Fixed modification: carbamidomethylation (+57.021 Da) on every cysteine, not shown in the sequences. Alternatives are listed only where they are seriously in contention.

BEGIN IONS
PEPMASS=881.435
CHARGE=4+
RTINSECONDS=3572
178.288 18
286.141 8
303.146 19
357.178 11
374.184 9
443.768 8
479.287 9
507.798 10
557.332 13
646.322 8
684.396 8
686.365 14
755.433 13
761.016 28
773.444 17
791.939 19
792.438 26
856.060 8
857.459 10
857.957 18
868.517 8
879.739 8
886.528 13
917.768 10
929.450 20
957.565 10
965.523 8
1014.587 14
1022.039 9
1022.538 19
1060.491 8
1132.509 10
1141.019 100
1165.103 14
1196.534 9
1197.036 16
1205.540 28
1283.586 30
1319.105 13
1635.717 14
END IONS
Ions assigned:
m/z 303.146: y2
m/z 374.184: y3
m/z 686.365: y6
m/z 929.450: y8
m/z 1060.491: y9
m/z 1635.717: y14
m/z 1141.019: y19^2
m/z 761.016: y19^3
m/z 1205.540: y20^2
m/z 1283.586: y22^2
m/z 856.060: y22^3
m/z 1319.105: y23^2
m/z 879.739: y23^3
m/z 773.444: b8
m/z 886.528: b9
m/z 957.565: b10
m/z 1014.587: b11
m/z 1132.509: y19-17^2
m/z 1196.534: y20-18^2
m/z 1197.036: y20-17^2
m/z 684.396: b7-18
m/z 755.433: b8-18
m/z 868.517: b9-18
m/z 286.141: int. GVE
m/z 357.178: int. AGVE
m/z 646.322: int. PYQEK
Call: TSSLSILAIAGVEPYQEKPGEEYMNEAQLAHF
Certainty: probable
Other possibilities: none close
Mods: none; Calculated mass: 3521.7025 Da; Cleavages seen: 12 of 31; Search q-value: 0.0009; Source protein: RNA polymerase-binding transcription factor DksA (dksA, P0ABS3); Species: Escherichia coli; Termini: one end was not made by the enzyme; Stretches of unproven order: T1-A8, P14-K18, P19-Y23, N25-E26, A27-L29, H31-F32

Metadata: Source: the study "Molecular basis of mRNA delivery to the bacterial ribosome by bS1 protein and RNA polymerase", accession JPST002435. Sample from Escherichia coli. The sample: fraction: peptide SEC fraction 6. Proteolytic enzyme: trypsin. Acquired on Orbitrap Fusion Lumos with HCD.